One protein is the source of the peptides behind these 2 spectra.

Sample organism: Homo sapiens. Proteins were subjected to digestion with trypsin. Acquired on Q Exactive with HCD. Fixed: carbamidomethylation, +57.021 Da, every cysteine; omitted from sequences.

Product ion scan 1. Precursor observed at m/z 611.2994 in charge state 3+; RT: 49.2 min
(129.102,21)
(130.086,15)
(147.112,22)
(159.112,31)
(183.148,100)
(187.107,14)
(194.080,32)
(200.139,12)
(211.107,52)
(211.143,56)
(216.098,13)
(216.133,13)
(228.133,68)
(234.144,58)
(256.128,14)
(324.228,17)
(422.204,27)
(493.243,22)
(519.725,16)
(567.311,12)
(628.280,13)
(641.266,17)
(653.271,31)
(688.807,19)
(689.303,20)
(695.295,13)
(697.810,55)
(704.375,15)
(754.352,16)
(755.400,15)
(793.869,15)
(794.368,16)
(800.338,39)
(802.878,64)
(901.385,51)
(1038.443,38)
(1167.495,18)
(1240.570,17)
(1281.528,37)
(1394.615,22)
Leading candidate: VQPILNEHTFCAGMSK (confidence 0.99)
Identified fragments:
129.102,y_1-H2O+
130.086,y_1-NH3+
147.112,y_1+
183.148,int(PI-CO)
200.139,a_2+
211.107,b_2-NH3+
211.143,int(PI)
216.133,y_2-H2O+
228.133,b_2+
234.144,y_2+
324.228,int(PIL)
422.204,y_4+
493.243,y_5+
519.725,y_9++
567.311,int(PILNE)
641.266,y_11++
653.271,y_6+
688.807,y_12-H2O++
689.303,y_12-NH3++
697.810,y_12++
754.352,y_13++
793.869,y_14-H2O++
794.368,y_14-NH3++
800.338,y_7+
802.878,y_14++
901.385,y_8+
1038.443,y_9+
1167.495,y_10+
1281.528,y_11+
1394.615,y_12+

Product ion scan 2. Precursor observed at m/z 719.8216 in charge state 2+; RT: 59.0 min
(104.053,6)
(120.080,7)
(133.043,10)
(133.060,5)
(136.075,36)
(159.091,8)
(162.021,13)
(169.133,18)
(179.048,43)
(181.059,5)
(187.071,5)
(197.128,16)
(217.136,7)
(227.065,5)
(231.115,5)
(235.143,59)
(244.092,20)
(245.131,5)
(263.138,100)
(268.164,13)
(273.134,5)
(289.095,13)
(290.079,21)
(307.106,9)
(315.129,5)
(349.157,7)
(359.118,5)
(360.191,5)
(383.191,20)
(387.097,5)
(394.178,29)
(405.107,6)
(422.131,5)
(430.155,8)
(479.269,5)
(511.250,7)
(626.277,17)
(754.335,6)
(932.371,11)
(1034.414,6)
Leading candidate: YVMLPVADQDQC (confidence 0.99)
Identified fragments:
104.053,M immonium
133.043,C(cam) immonium
136.075,Y immonium
169.133,int(PV-CO)
179.048,y_1+
187.071,int(AD)
197.128,int(PV)
231.115,int(VM)
235.143,a_2+
244.092,int(DQ)
245.131,b_2-H2O+
263.138,b_2+
268.164,int(PVA)
289.095,y_2-H2O+
290.079,y_2-NH3+
307.106,y_2+
315.129,int(ADQ)
359.118,int(DQD)
383.191,int(PVAD)
394.178,b_3+
405.107,y_3-NH3+
422.131,y_3+
430.155,int(ADQD)
511.250,int(PVADQ)
626.277,int(PVADQD)
932.371,y_8+

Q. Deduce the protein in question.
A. Haptoglobin (HP, P00738).

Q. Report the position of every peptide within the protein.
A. YVMLPVADQDQC (298-309), VQPILNEHTFCAGMSK (330-345).

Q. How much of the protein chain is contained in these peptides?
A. Coverage by residue: 28 of 406 (7%).